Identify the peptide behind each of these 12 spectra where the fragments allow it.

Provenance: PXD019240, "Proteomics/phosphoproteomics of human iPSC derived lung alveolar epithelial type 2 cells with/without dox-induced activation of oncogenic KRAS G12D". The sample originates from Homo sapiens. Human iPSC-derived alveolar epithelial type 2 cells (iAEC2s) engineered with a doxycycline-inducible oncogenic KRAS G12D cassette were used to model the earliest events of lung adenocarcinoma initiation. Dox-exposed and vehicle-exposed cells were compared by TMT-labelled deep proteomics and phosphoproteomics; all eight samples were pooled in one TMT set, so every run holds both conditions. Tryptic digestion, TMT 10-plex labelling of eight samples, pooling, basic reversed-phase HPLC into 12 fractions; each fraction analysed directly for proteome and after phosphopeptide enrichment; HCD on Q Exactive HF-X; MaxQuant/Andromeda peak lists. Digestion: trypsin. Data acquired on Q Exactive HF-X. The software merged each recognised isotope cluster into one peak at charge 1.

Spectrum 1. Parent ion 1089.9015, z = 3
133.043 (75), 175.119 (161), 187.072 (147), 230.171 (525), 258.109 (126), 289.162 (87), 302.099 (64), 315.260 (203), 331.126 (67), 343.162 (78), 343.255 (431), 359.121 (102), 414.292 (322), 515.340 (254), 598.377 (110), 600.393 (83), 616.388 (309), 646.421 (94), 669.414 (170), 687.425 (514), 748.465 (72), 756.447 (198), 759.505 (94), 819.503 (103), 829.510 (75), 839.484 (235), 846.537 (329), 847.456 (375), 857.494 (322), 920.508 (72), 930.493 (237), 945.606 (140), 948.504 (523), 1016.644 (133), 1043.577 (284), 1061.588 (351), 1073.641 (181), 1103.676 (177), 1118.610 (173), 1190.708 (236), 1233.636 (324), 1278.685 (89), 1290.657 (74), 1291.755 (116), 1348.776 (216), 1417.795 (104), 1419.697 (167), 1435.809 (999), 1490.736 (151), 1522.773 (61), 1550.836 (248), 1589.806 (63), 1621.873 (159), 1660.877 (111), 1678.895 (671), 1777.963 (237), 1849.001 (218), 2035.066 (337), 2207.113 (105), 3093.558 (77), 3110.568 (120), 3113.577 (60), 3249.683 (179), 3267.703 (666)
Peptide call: (tmt)-LATTAC(cam)TLGDGEAVGADSGTSSAVSLK(tmt)NR (near certain, 99%)
Error: +0.3 ppm | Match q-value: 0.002 | Precursor neutral mass: 3266.683 Da
Peak labels:
y12 1435.809
y15 1678.895
prec 3267.703
tag ion 230.171
b7 948.504
b5 687.425
b1 343.255
b6 847.456
b8 1061.588
y19 2035.066
y5 846.537
b10 1233.636
b2 414.292
b4 616.388
b8-H2O 1043.577
b3 515.340
y13 1550.836
b7-H2O 930.493
y16 1777.963
y9 1190.708
y17 1849.001
y11 1348.776
a1 315.260
y8 1103.676
b9 1118.610
b5-H2O 669.414
b12 1419.697
y1 175.119
y14 1621.873
b13 1490.736
internal-GE 187.072
y6 945.606
y7 1016.644
internal-GEA 258.109
y10 1291.755
y15-H2O 1660.877
b4-H2O 598.377
y21 2207.113
y12-H2O 1417.795
internal-GDGE 359.121
y3 646.421
y4 759.505
y2 289.162
internal-LGDG 343.162
b28 3093.558
y5-NH3 829.510
immonium C(cam) 133.043
b11 1290.657
a7 920.508
internal-GADS 331.126
internal-DGE 302.099
b14 1589.806

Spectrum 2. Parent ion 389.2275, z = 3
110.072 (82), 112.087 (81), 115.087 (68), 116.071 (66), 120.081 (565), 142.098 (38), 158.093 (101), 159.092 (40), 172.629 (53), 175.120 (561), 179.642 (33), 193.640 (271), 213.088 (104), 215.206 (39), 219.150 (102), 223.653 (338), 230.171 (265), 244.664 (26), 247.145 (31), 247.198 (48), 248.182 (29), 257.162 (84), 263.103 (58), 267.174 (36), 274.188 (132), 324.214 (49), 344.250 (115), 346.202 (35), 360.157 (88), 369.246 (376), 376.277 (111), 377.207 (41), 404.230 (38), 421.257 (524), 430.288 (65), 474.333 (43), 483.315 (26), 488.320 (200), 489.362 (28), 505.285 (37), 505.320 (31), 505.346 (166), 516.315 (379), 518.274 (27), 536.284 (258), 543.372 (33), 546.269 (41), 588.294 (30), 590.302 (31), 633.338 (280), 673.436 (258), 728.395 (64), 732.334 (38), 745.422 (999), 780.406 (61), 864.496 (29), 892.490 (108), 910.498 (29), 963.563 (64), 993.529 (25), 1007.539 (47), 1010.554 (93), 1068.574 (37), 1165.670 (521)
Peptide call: (tmt)-RFPDFVR (very likely, 95%)
Error: +0.0 ppm | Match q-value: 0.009 | Precursor neutral mass: 1164.661 Da
Peak labels:
b4 745.422
immonium F 120.081
y1 175.120
y3 421.257
prec 1165.670
b2-NH3 516.315
y5 633.338
b1²⁺ 193.640
tag ion 230.171
y4 536.284
a2 505.346
y2 274.188
b5 892.490
internal-PD 213.088
internal-FV-CO 219.150
y1-NH3 158.093
internal-FPD 360.157
y2-NH3 257.162
immonium R-NH3 112.087
b4-NH3 728.395
y6 780.406
internal-DF 263.103
y3-NH3 404.230
b2²⁺ 267.174
internal-FV 247.145
a5 864.496
y4-H2O 518.274

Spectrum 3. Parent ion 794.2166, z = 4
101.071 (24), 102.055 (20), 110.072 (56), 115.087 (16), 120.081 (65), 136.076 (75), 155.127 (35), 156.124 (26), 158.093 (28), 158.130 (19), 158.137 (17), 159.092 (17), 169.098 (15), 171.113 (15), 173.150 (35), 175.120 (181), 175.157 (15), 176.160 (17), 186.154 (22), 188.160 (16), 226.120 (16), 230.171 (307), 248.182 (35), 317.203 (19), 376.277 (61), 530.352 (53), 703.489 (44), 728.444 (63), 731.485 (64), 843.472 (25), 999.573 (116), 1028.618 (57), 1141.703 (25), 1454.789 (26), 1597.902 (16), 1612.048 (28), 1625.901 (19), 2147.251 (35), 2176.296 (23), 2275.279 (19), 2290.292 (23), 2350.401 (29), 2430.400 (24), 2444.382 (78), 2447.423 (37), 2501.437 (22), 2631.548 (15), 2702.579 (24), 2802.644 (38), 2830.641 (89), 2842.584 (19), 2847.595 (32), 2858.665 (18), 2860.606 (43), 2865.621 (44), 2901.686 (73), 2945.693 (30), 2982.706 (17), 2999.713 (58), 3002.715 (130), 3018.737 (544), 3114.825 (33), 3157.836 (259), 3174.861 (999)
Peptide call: (tmt)-SGK(tmt)PAELLK(tmt)MFGIDRDAIAQAVR (very likely, 90%)
Error: +0.3 ppm | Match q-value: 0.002 | Precursor neutral mass: 3172.837 Da
Peak labels:
tag ion 230.171
y1 175.120
y9 999.573
immonium F 120.081
b3 731.485
y7 728.444
b6 1028.618
a3 703.489
b9 1612.048
y1-NH3 158.093
b7 1141.703
y8 843.472
immonium Q 101.071
immonium E 102.055
b1 317.203
y18 2275.279
b22-NH3 2982.706

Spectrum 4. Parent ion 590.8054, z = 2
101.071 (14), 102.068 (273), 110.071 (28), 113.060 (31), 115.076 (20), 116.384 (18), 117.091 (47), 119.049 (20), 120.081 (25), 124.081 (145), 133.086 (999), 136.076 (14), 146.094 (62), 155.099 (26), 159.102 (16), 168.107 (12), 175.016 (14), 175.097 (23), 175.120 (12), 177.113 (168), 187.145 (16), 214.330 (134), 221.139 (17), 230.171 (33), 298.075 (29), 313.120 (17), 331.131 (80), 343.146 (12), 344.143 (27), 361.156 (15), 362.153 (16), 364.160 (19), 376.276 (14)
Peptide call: no confident match
Precursor neutral mass: 1179.596 Da

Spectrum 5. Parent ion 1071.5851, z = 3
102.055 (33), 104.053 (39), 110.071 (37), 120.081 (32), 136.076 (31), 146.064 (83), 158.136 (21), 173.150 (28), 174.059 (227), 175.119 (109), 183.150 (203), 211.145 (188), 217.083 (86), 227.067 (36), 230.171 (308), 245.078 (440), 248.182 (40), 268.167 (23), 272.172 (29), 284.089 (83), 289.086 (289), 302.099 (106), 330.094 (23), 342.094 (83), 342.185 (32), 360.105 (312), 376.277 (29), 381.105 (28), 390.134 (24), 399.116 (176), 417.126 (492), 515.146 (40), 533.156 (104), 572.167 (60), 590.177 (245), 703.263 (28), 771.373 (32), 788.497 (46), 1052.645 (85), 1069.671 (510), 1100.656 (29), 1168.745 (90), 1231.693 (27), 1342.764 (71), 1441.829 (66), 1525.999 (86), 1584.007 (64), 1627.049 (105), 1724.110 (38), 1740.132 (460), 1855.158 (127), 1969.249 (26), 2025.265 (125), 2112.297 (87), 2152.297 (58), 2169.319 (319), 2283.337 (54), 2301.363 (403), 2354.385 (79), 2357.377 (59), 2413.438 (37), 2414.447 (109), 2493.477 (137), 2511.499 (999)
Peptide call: (ac)-MDEDGLPLMGSGIDLTK(tmt)VPAIQQK(tmt)R (near certain, 99%)
Error: -0.5 ppm | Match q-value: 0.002 | Precursor neutral mass: 3211.733 Da
Peak labels:
y7 1069.671
internal-DEDG 417.126
y11 1740.132
internal-DE 245.078
y16 2169.319
internal-DED 360.105
tag ion 230.171
b2 289.086
b5 590.177
b1 174.059
internal-LP-CO 183.150
internal-LP 211.145
y19-NH3 2493.477
y12 1855.158
y14 2025.265
y1 175.119
internal-EDG 302.099
y10 1627.049
b4 533.156
y8 1168.745
y15 2112.297
y9 1525.999
internal-DE-CO 217.083
y7-NH3 1052.645
a1 146.064
internal-DED-H2O 342.094
internal-EDG-H2O 284.089
b5-H2O 572.167
y16-NH3 2152.297
y17-NH3 2283.337
y4 788.497
b4-H2O 515.146
immonium M 104.053
y18 2413.438
internal-DE-H2O 227.067
immonium E 102.055
internal-PLM 342.185
b6 703.263
a3 390.134
internal-GLP 268.167

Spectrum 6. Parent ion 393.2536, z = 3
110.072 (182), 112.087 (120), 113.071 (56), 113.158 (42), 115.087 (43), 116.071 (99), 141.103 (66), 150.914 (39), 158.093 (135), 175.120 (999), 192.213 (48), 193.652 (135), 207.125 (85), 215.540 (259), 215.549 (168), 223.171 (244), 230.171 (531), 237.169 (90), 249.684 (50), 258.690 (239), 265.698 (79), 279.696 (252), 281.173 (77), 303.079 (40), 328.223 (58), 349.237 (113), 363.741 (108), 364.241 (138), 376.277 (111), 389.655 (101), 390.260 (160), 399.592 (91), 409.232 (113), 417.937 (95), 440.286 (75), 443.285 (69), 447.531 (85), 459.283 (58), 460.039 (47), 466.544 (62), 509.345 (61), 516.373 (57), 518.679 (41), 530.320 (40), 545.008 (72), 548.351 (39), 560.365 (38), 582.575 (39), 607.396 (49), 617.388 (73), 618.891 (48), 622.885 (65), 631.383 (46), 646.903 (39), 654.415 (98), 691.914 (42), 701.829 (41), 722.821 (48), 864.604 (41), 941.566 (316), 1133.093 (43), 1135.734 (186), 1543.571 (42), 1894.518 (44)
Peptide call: unknown
Precursor neutral mass: 1176.739 Da

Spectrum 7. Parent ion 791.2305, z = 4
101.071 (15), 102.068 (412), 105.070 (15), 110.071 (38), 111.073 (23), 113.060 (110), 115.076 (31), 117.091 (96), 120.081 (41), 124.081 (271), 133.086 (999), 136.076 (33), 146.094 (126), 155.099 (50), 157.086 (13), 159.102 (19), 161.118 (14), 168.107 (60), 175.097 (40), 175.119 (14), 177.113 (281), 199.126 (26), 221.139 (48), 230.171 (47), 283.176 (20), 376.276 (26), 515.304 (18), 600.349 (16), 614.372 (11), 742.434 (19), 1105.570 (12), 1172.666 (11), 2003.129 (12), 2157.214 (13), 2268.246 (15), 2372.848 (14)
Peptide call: unknown
Precursor neutral mass: 3160.893 Da

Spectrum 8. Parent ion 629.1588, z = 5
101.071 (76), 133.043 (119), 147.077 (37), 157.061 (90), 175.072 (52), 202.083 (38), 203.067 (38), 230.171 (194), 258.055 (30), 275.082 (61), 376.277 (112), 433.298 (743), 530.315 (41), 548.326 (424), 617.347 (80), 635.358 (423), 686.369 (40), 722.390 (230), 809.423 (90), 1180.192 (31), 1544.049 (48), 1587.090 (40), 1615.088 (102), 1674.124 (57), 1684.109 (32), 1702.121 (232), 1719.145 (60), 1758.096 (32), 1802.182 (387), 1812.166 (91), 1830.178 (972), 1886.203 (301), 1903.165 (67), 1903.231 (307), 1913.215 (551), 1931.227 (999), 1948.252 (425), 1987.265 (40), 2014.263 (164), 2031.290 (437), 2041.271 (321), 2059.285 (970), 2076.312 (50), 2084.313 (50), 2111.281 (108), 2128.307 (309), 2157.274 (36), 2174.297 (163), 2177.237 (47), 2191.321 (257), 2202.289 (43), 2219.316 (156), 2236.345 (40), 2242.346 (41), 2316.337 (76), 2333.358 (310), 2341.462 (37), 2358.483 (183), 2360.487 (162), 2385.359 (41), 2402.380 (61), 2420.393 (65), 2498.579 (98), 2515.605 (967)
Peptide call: no confident match
Precursor neutral mass: 3140.758 Da

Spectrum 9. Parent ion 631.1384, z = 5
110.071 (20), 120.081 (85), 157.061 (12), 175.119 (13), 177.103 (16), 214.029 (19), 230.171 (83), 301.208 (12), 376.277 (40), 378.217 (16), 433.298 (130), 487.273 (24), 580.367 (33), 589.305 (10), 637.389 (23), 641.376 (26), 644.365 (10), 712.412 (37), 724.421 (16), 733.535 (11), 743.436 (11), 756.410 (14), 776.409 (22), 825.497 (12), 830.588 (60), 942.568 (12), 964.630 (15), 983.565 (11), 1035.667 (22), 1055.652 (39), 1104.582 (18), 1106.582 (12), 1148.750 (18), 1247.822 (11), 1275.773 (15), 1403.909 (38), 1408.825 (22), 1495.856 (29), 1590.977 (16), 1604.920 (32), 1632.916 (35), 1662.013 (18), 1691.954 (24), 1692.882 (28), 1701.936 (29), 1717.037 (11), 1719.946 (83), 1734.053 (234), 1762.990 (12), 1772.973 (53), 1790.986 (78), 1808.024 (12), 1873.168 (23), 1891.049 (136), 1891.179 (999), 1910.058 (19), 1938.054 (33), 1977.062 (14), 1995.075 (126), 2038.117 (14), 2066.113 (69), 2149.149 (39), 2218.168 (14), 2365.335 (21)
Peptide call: (tmt)-EEPK(tmt)LPQQSHSAFGATSSSSGFGK(tmt) (near certain, 99%)
Error: +0.1 ppm | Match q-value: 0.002 | Precursor neutral mass: 3150.656 Da
Peak labels:
y2 433.298
b14 1995.075
immonium F 120.081
tag ion 230.171
b11 1719.946
b12 1790.986
b15 2066.113
b12-H2O 1772.973
y1 376.277
b16-H2O 2149.149
b5 1055.652
b10 1632.916
y3 580.367
b13 1938.054
a10 1604.920
b9 1495.856
b11-H2O 1701.936
a11 1691.954
y4 637.389
b8 1408.825
immonium H 110.071
a13 1910.058
y5 724.421
a15 2038.117
b14-H2O 1977.062
a12 1762.990
b4 942.568

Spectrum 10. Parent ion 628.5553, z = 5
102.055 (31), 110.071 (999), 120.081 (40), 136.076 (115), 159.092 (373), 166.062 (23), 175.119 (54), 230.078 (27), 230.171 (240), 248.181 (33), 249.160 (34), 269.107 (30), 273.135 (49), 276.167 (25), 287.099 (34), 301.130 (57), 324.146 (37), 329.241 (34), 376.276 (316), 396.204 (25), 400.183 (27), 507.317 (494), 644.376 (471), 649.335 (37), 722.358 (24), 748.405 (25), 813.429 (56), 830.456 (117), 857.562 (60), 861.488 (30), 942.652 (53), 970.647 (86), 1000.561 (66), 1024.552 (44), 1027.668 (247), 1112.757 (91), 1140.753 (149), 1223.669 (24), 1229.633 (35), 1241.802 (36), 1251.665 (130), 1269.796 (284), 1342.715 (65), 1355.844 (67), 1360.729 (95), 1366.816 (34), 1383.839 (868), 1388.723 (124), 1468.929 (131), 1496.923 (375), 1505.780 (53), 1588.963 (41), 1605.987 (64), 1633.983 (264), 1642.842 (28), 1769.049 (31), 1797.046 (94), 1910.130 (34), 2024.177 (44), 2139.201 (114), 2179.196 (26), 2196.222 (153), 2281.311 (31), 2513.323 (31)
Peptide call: (tmt)-VNK(tmt)GIGIENIHYLNDGLWHMK(tmt) (near certain, 99%)
Error: -0.5 ppm | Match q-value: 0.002 | Precursor neutral mass: 3137.740 Da
Peak labels:
immonium H 110.071
b9 1383.839
y2 507.317
y3 644.376
b10 1496.923
immonium W 159.092
y1 376.276
b8 1269.796
b11 1633.983
b6 1027.668
tag ion 230.171
b16 2196.222
b7 1140.753
a10 1468.929
y4 830.456
immonium Y 136.076
b15 2139.201
b12 1797.046
a7 1112.757
b5 970.647
a9 1355.844
y6 1000.561
y9 1342.715
a11 1605.987
b4 857.562
internal-HY 301.130
y4-NH3 813.429
y10 1505.780
a5 942.652
internal-HY-CO 273.135
b14 2024.177
internal-WH 324.146
a8 1241.802
y8 1229.633
b13 1910.130
b1 329.241
internal-NDG 287.099
b9-NH3 1366.816
immonium E 102.055
a12 1769.049
internal-HM 269.107
y11 1642.842
internal-ND 230.078
internal-LNDG 400.183
b16-NH3 2179.196

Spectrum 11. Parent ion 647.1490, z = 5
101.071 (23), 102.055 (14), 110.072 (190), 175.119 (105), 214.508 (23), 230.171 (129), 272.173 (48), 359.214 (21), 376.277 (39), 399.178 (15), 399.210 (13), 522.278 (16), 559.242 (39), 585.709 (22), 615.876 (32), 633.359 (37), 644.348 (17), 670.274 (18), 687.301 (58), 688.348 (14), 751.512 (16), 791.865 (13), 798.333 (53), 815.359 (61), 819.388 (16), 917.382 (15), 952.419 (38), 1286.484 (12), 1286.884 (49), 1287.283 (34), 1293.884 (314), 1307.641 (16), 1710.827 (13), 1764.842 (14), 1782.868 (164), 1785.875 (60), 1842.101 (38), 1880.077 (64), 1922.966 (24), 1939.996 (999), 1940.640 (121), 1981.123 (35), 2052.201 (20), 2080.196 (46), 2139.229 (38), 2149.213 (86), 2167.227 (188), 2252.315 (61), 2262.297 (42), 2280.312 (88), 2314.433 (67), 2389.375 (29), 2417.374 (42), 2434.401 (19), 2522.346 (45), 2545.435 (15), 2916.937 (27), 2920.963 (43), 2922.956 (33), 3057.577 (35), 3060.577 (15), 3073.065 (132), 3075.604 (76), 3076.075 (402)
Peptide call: (tmt)-EYLETK(tmt)GQK(tmt)DTVSLHQQC(cam)SHR (near certain, 99%)
Error: +0.4 ppm | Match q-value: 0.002 | Precursor neutral mass: 3230.709 Da
Peak labels:
immonium H 110.072
b13 2167.227
tag ion 230.171
y1 175.119
b14 2280.312
b13-H2O 2149.213
b10 1880.077
y6 815.359
a14 2252.315
y5 687.301
y6-NH3 798.333
b12 2080.196
b14-H2O 2262.297
b15 2417.374
y4 559.242
y7 952.419
a13 2139.229
b11 1981.123
a15 2389.375
immonium Q 101.071
b1 359.214
a12 2052.201
y5-NH3 670.274
b2 522.278
b16 2545.435
y6-H2O²⁺ 399.178
immonium E 102.055
y3 399.210

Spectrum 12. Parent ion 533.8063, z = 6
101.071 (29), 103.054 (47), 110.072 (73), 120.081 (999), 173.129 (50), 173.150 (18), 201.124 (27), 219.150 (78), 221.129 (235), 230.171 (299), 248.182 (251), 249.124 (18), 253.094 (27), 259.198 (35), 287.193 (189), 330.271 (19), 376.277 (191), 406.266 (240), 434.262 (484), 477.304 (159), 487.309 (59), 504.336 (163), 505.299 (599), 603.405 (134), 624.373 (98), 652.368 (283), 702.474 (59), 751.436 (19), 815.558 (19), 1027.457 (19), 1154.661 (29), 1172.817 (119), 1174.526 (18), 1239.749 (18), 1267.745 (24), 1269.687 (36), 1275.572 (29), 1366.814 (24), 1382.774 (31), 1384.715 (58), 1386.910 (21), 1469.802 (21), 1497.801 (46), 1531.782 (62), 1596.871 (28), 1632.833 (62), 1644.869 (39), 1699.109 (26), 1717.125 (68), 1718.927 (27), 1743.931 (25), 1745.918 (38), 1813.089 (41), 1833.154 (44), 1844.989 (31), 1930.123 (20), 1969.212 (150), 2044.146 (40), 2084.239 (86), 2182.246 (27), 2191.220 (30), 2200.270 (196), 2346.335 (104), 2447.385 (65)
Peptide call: none found
Precursor neutral mass: 3196.794 Da